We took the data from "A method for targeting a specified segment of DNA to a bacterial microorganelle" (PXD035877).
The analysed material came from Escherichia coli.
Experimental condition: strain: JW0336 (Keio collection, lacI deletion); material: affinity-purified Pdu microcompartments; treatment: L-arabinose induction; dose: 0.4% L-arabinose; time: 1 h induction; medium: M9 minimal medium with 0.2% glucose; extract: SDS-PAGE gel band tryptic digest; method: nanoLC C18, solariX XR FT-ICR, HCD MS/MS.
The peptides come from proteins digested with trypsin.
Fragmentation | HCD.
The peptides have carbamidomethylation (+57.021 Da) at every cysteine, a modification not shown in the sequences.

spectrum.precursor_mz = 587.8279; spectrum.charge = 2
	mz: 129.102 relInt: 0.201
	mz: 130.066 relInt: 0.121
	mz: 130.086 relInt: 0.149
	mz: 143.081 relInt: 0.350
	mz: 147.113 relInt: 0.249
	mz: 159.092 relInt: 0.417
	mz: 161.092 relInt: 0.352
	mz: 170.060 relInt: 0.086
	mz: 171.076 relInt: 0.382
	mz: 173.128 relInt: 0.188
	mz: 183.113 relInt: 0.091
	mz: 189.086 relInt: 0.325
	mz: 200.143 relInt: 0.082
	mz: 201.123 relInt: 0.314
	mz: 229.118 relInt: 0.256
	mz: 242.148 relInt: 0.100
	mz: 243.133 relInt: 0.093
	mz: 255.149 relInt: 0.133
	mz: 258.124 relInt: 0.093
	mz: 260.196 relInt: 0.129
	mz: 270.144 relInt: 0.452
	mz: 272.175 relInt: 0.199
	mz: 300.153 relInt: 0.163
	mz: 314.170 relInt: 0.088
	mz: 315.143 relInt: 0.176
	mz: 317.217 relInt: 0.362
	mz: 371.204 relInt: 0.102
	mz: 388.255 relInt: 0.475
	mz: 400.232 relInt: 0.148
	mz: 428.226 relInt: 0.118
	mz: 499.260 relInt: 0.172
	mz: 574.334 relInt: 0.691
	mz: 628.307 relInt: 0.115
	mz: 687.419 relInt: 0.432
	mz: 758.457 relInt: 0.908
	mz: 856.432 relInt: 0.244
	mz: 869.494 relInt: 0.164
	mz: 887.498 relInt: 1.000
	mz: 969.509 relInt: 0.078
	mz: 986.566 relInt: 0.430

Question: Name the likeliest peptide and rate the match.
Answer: STVEAIWAGIK
Assignment confidence: 0.99

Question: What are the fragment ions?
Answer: 129.102 y1-H2O+, 130.086 y1-NH3+, 147.113 y1+, 159.092 immonium W, 161.092 a2+, 171.076 b2-H2O+, 173.128 TV-CO internal, 183.113 TV-H2O internal, 189.086 b2+, 201.123 TV internal, 229.118 VE internal, 242.148 AGI internal, 258.124 WA internal, 260.196 y2+, 270.144 b3-H2O+, 300.153 VEA internal, 314.170 EAI internal, 315.143 WAG internal, 317.217 y3+, 388.255 y4+, 428.226 IWAG internal, 574.334 y5+, 687.419 y6+, 758.457 y7+, 869.494 y8-H2O+, 887.498 y8+, 986.566 y9+

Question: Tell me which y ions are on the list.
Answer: y1, y2, y3, y4, y5, y6, y7, y8 and y9.

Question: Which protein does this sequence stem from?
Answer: Aspartate--ammonia ligase (asnA, P63624), residues 135 to 145.